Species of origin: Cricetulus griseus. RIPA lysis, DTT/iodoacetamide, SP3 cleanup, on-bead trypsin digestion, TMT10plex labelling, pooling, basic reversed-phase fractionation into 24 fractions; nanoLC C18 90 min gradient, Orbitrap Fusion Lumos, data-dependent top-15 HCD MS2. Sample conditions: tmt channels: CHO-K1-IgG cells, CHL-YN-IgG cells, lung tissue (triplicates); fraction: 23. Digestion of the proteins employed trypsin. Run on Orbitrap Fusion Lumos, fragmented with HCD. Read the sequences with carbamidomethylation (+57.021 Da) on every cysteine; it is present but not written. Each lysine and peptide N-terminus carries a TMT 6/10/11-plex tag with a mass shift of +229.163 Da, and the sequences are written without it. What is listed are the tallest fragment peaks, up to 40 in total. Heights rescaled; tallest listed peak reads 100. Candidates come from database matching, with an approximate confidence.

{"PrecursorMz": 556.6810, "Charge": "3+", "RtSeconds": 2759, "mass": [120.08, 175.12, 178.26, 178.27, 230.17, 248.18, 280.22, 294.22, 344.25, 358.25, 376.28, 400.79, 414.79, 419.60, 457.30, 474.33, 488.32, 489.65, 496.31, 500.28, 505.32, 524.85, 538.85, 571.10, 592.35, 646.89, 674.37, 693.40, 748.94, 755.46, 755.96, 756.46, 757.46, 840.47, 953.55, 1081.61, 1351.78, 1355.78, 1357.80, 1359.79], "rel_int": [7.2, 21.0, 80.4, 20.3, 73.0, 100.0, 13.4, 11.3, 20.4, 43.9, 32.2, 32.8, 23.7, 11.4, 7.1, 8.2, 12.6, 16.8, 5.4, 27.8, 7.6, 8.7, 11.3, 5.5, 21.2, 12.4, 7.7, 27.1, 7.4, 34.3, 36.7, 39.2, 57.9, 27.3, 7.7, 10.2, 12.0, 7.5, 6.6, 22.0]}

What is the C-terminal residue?
K, that is, lysine.

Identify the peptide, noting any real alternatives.
KQIFTSEK
Match probability: 0.99
Runners-up: nothing close

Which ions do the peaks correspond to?
230.17 intact tag, 358.25 b2²⁺, 376.28 y1, 840.47 y5, 693.40 y4, 414.79 b3²⁺, 592.35 y3, 488.32 b4²⁺, 646.89 b7²⁺, 294.22 b1²⁺, 538.85 b5²⁺, 1081.61 y7, 953.55 y6, 505.32 y2, 120.08 imm(F)